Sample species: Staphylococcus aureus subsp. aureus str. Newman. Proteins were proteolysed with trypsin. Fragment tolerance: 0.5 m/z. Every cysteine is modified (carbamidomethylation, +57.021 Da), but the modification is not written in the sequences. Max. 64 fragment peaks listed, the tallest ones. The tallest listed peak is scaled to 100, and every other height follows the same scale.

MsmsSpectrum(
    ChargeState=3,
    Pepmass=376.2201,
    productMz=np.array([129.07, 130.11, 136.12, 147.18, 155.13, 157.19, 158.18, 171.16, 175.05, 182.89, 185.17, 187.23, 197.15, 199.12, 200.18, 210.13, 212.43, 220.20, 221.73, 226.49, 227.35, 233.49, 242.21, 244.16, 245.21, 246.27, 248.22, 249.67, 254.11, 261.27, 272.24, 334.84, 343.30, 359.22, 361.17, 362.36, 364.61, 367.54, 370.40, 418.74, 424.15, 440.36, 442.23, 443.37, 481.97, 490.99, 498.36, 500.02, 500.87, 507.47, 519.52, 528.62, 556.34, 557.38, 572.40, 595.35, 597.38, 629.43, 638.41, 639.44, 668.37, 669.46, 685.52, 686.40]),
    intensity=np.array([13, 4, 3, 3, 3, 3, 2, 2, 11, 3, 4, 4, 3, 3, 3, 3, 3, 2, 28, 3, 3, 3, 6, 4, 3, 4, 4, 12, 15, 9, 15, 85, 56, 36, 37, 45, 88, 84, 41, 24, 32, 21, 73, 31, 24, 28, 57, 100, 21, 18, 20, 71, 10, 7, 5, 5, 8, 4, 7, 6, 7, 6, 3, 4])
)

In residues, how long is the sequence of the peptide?
The peptide is 10 residues long.

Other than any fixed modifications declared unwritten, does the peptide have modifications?
No modifications to list.

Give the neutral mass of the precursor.
Neutral mass: 1125.638 Da; formula: (m/z − 1.00728) × 3.

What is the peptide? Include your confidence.
LKSELNPTPK (firm, 99%)

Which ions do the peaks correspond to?
129.07 y1-H2O
147.18 y1
221.73 y4++
242.21 b2
244.16 y2
343.30 b6++
370.40 prec-H2O+++
440.36 b4-H2O
442.23 y4
481.97 b9-H2O++
490.99 b9++
507.47 y9++
556.34 y5
685.52 b6

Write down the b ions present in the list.
b2, b6 and b9.

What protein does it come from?
DNA gyrase subunit B (gyrB, P0A0K8), residues 565 to 574; it is shared, with other genes numbering 2.

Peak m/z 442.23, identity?
Peak at m/z 442.23, assigned y4: the last 4 residues (PTPK), charge 1+.